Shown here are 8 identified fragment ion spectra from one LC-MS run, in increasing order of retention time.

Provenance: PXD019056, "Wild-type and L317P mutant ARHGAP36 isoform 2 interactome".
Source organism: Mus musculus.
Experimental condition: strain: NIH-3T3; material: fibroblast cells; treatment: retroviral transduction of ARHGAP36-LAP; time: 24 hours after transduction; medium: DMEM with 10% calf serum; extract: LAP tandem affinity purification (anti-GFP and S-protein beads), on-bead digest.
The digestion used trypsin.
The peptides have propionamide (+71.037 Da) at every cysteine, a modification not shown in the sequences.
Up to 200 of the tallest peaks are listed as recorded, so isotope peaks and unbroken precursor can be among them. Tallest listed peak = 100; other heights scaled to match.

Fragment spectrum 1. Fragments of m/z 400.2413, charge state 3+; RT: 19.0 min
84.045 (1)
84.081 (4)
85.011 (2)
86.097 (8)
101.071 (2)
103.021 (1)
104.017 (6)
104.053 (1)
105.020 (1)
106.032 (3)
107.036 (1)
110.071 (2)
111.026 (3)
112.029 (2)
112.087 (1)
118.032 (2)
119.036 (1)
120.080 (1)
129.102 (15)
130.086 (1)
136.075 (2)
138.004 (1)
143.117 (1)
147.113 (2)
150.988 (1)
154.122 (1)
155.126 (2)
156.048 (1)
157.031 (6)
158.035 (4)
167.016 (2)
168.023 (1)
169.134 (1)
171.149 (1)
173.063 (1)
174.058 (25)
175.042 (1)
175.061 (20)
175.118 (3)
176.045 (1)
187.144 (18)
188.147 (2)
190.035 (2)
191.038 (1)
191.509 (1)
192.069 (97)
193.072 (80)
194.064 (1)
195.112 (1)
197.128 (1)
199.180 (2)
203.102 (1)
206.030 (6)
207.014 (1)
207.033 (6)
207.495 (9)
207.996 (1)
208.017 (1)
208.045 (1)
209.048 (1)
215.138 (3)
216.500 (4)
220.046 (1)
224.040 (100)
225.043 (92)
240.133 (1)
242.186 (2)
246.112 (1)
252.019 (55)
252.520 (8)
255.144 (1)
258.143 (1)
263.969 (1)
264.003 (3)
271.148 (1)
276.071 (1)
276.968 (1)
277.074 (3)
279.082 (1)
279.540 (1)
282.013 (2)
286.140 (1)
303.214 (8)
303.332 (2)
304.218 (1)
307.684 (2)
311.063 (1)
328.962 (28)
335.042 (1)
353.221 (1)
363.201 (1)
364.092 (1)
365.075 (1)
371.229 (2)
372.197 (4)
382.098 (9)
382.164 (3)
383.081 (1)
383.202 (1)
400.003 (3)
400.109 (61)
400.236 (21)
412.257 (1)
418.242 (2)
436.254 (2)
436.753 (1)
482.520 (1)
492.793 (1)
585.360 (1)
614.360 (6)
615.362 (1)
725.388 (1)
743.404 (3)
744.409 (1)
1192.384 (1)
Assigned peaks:
175.118 y1 +R
303.214 y2 +K
418.242 y3 +D
614.360 y5 +PV
307.684 y5++
743.404 y6 +E
436.254 y7++ +K
492.793 y8++ +I
215.138 b2 +TL
585.360 b5 +IKE
725.388 y6-H2O
363.201 y6-H2O++
197.128 b2-H2O
187.144 a2
84.045 E-H2O immonium
84.081 K-NH3 immonium
86.097 L/I immonium
112.087 R-NH3 immonium
188.147 a2 M+1
304.218 y2 M+1
436.753 y7++ M+1
615.362 y5 M+1
744.409 y6 M+1
Sequences that fit:
- TLIKEPVDKR	90%
Protein match: Histone-lysine N-methyltransferase SETD2 (Setd2, E9Q5F9); Species: Mus musculus; Neutral mass: 1197.702 Da

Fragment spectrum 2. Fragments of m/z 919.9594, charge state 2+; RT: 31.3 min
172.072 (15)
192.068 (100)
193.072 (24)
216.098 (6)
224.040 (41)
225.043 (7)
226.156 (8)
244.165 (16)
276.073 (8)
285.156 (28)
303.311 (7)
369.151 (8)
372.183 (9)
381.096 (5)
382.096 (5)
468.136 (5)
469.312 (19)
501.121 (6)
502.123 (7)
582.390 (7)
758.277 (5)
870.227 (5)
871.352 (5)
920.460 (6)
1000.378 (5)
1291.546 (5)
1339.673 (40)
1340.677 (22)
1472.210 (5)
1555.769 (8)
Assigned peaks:
244.165 y2 +PK
469.312 y4 +PK
582.390 y5 +I
1339.673 y12
172.072 b2 +NG
285.156 b3 +L
372.183 b4 +S
226.156 y2-H2O
1340.677 y12 M+1
Sequences that fit:
- NGLSQPSEEEADIPKPK	90%
Protein match: Nucleolar RNA helicase 2 (Ddx21, Q9JIK5); Species: Mus musculus; Neutral mass: 1837.904 Da

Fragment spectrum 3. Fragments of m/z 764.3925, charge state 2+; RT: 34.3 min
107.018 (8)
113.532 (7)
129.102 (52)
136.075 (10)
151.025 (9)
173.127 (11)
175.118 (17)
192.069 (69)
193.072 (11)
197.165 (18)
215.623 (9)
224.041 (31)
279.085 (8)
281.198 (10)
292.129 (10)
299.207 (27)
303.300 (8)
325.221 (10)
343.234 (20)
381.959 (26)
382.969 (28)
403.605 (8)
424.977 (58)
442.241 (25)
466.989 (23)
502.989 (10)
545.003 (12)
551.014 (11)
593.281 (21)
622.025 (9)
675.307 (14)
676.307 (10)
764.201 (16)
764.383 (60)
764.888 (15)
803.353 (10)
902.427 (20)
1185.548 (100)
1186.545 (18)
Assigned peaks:
175.118 y1 +R
675.307 y5
803.353 y6 +Q
902.427 y7 +V
1185.548 y10 +PAD
593.281 y10++
343.234 b3 +KTL
325.221 b3-H2O
136.075 Y immonium
676.307 y5 M+1
1186.545 y10 M+1
Sequences that fit:
- KTLPADVQSYYSR	90%
Protein match: SR-related CTD-associated factor 11 (Scaf11, E9PZM7); Species: Mus musculus; Neutral mass: 1526.770 Da

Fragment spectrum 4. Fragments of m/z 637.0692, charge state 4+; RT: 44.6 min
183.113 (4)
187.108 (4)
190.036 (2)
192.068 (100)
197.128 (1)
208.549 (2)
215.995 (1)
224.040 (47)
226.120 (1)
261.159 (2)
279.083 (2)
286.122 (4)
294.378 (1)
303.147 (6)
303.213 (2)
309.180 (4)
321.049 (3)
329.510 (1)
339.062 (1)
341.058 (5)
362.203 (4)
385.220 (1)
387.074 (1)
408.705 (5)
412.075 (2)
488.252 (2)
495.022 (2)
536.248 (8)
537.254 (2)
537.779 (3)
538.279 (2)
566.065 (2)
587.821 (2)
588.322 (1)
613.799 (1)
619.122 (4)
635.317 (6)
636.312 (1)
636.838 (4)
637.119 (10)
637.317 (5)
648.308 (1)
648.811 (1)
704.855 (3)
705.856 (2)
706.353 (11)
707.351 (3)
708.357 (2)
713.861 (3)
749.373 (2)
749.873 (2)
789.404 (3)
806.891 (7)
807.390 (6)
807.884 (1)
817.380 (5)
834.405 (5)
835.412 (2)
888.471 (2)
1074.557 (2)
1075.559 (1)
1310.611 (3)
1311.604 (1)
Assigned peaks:
362.203 y3 +SQK
536.248 y4 +C
635.317 y5 +V
706.353 y6 +A
834.405 y7 +Q
303.147 b2 +CK
613.799 b10++
713.861 b12++ +SL
749.373 b13++ +A
806.891 b14++ +D
817.380 y7-NH3
408.705 y7-H2O++
286.122 b2-NH3
648.308 b11-H2O++
704.855 b12-H2O++
537.254 y4 M+1
648.811 b11-H2O++ M+1
707.351 y6 M+1
708.357 y6 M+2
749.873 b13++ M+1
807.390 b14++ M+1
807.884 b14++ M+2
835.412 y7 M+1
Sequences that fit:
- CKPVNTFVHESLADVQAVCSQK	90%
Protein match: Ribonuclease pancreatic (RNASE1, P61823); Species: Bos taurus; Neutral mass: 2544.248 Da

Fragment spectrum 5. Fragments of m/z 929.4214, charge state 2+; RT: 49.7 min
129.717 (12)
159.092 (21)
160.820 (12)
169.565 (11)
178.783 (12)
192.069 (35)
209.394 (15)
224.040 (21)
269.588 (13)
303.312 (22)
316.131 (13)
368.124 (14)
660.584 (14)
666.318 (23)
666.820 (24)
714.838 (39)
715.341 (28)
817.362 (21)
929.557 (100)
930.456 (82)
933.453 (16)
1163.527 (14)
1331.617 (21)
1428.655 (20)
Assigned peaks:
1331.617 y12
666.318 y12++
1428.655 y13 +P
714.838 y13++
316.131 b2 +WE
1163.527 b11
159.092 W immonium
666.820 y12++ M+1
715.341 y13++ M+1
Sequences that fit:
- WENPPPSNAGLEDFER	90%
Protein match: cAMP-dependent protein kinase catalytic subunit beta (Prkacb, P68181); Species: Mus musculus; Neutral mass: 1856.828 Da

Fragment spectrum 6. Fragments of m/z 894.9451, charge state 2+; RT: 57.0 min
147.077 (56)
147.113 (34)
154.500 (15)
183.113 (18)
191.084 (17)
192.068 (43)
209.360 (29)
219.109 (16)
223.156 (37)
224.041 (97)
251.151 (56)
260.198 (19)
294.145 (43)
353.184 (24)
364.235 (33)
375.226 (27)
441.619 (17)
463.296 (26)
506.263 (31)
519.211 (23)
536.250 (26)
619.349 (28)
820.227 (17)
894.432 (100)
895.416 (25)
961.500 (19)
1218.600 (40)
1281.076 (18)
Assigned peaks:
147.113 y1 +K
260.198 y2 +I
375.226 y3 +D
506.263 y4 +M
619.349 y5 +L
961.500 y8 +DLN
1218.600 y10 +EQ
Sequences that fit:
- SNQQLEQDLNLMDIK	99%
Protein match: IQ motif containing GTPase activating protein 3 (Iqgap3, F8VQ29); Species: Mus musculus; Neutral mass: 1787.876 Da

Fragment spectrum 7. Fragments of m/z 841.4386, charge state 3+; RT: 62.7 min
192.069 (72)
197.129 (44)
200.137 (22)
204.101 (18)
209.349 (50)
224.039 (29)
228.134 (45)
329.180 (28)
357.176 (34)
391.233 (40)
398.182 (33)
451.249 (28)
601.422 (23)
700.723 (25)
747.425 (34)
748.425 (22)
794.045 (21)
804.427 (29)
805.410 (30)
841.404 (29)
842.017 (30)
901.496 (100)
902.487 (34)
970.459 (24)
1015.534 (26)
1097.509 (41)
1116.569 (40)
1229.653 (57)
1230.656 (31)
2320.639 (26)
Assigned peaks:
391.233 y3 +MIK
804.427 y6 +WNI
901.496 y7 +P
451.249 y7++
1015.534 y8 +N
1116.569 y9 +T
1229.653 y10 +L
228.134 b3 +GGL
357.176 b4 +E
1097.509 b13
200.137 a3
329.180 a4
197.129 internal PV
398.182 internal NPW
1230.656 y10 M+1
Sequences that fit:
- GGLELGDAGAAGQPVLTNPWNIMIK	90%
Protein match: Deoxynucleotidyltransferase terminal-interacting protein 1 (Dnttip1, Q99LB0); Species: Mus musculus; Neutral mass: 2521.294 Da

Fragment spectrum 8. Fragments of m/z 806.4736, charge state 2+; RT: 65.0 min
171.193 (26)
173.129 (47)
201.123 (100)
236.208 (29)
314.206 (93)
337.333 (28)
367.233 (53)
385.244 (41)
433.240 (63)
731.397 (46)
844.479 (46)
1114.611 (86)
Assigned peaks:
433.240 y4
731.397 y7 +NAL
844.479 y8 +I
1114.611 y11 +GNV
201.123 b2 +SL
314.206 b3 +L
385.244 b4 +A
367.233 b4-H2O
173.129 a2
Sequences that fit:
- SLLALGNVINALANTK	90%
Protein match: Kinesin-like protein KIF18A (Kif18a, Q91WD7); Species: Mus musculus; Neutral mass: 1610.933 Da